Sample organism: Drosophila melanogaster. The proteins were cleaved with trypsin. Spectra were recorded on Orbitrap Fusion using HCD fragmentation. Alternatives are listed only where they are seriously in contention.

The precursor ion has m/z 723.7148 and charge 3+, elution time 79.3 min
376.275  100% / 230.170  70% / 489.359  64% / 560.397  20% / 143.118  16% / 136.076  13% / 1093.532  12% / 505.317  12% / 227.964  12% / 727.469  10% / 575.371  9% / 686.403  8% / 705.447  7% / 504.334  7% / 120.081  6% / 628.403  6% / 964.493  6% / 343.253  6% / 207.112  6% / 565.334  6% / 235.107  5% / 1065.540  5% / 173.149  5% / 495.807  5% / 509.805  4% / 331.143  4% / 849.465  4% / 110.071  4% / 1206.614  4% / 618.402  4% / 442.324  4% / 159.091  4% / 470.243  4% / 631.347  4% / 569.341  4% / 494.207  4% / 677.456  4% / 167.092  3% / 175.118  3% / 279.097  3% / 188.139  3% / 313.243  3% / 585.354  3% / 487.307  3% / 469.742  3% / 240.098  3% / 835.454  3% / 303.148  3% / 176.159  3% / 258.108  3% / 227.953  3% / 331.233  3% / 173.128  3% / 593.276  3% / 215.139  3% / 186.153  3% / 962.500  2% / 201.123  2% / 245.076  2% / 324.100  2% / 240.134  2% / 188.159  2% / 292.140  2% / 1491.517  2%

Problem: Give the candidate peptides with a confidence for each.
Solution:
#1 (+229.16)-INQTYDELQEMAQK(+229.16), very strong, 99%

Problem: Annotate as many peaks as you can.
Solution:
m/z 376.275: y(1)+
m/z 230.170: tag ion
m/z 136.076: immonium Y
m/z 1093.532: b(7)+
m/z 575.371: y(3)+
m/z 686.403: b(4)+
m/z 504.334: y(2)+
m/z 964.493: b(6)+
m/z 343.253: b(1)+
m/z 1065.540: a(7)+
m/z 331.143: internal MAQ
m/z 849.465: b(5)+
m/z 1206.614: b(8)+
m/z 585.354: b(3)+
m/z 487.307: y(2)-NH3+
m/z 835.454: y(5)+